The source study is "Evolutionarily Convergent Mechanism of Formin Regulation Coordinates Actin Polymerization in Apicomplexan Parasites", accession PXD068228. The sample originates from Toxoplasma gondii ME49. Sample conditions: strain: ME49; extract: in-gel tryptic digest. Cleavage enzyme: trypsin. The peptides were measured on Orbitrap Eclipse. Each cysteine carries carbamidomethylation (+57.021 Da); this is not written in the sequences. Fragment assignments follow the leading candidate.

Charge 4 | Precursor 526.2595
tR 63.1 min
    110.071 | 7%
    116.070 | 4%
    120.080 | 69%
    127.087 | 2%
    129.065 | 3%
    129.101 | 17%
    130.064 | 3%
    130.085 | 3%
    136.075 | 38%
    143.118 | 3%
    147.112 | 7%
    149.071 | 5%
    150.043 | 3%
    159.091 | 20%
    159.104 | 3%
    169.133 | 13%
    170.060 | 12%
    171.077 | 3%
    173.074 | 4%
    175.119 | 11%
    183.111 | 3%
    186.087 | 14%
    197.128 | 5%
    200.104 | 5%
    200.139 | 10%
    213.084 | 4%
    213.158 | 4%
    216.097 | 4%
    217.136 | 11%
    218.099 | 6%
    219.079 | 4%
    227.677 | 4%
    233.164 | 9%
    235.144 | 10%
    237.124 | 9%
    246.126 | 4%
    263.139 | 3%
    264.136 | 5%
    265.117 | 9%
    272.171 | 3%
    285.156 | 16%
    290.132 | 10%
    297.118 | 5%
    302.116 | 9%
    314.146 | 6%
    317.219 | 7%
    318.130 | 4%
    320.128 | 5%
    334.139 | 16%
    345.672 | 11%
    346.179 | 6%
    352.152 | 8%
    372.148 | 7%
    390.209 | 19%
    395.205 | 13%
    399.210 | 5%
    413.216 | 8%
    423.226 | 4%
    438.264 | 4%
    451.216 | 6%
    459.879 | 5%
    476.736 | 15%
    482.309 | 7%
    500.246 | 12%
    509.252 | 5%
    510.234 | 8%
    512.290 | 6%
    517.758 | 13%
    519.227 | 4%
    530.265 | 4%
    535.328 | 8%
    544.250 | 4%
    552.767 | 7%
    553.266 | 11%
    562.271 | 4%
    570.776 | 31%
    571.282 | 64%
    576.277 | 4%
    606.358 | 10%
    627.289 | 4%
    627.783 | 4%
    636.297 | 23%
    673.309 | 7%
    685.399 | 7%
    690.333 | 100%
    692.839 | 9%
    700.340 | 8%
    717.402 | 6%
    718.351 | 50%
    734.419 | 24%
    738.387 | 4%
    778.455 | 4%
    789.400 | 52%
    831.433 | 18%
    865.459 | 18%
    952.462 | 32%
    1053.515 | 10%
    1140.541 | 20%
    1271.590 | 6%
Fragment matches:
110.071: imm H
120.080: b3-H2O^2
129.065: int. AG
136.075: imm Y
175.119: y1
183.111: b2-NH3
200.104: int. AGA
200.139: b2
216.097: int. NT
219.079: int. MS
235.144: int. YV-CO
237.124: int. TY-CO
263.139: int. YV
264.136: y4^2
265.117: int. TY
302.116: int. MST-H2O
320.128: int. MST
334.139: int. STY-H2O
345.672: y5^2
352.152: int. STY
390.209: y3
395.205: y6^2
451.216: int. STYV
476.736: y7^2
500.246: b6
509.252: y4-H2O
553.266: b7-H2O
570.776: y9^2
571.282: b7
627.289: y10-H2O^2
627.783: y10-NH3^2
636.297: y10^2
673.309: y5-NH3
690.333: y5
692.839: y11^2
700.340: b8-H2O
718.351: b8
789.400: y6
831.433: b9
952.462: y7
1053.515: y8
1140.541: y9
1271.590: y10
Ranking:
- AKGDAGAFLMSTYVYHNTR (prob. 0.99)
Monoisotopic mass: 2101.0051 Da
Mass error: +1.8 ppm
Bond coverage: 13 of 18
Species: Toxoplasma gondii
Precursor neutral mass: 2101.009 Da
Apparently also in the isolation window: WMQAFAAVK [z=2] - y1 147.112, y3 317.219, b2 318.130, y5 535.328, y6 606.358, y7 734.419, y8 865.459